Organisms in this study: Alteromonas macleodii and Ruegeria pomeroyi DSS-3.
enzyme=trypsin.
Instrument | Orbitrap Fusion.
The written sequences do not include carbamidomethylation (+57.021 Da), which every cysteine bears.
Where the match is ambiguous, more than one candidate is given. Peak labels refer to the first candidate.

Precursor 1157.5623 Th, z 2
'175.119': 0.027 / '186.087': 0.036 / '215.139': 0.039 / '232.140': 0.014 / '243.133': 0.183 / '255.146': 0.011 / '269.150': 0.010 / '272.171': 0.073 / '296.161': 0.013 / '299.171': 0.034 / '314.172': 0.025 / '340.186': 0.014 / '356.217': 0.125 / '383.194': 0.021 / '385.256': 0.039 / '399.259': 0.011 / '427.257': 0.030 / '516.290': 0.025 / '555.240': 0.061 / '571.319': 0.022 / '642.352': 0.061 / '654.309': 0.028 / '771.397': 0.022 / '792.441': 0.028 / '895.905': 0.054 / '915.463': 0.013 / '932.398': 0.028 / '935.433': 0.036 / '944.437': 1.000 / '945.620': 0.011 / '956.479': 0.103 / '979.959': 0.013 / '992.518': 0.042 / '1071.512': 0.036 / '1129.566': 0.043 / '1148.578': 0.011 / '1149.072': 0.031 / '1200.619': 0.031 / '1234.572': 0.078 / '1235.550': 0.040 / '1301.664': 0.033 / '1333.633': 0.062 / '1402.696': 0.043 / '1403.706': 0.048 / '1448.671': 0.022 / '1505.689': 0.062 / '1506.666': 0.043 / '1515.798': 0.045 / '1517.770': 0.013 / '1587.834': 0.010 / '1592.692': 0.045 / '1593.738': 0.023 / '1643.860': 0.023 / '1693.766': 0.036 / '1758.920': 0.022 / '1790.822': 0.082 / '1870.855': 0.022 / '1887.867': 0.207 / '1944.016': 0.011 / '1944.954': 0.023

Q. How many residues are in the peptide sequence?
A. Residues: 22.

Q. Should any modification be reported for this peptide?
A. No modifications to list.

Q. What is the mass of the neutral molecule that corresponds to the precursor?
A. First m/z − 1.00728, then × 2: 2313.110 Da.

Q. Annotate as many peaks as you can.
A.
- y18(2+), 944.437
- y18, 1887.867
- b2, 243.133
- b3, 356.217
- y9, 956.479
- y17, 1790.822
- y11, 1234.572
- y2, 272.171
- y14, 1505.689
- y12, 1333.633
- int(PPTSGD), 555.240
- y6, 642.352
- y17(2+), 895.905
- a2, 215.139
- y3, 385.256
- y18-H2O(2+), 935.433
- y16, 1693.766
- y10, 1071.512
- b4, 427.257
- y1, 175.119
- int(ELA), 314.172
- y13, 1448.671
- y7, 771.397
- y5, 571.319
- y18-NH3, 1870.855
- int(PPTS), 383.194
- int(EIP), 340.186
- int(PPT), 296.161
- y19(2+), 979.959
- a4, 399.259
- y2-NH3, 255.146

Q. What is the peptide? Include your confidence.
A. LELAPPTSGDVYDNAEAGEIPR, 0.99
Likely also present: ANLADANGALTTAHAEYINAVGR (2+, m/z 1157.08): b2 186.087, y2 232.140, b3 299.171, y5 516.290, y7 792.441, y9 992.518, y10 1129.566, y11 1200.619, y12 1301.664, y14 1515.798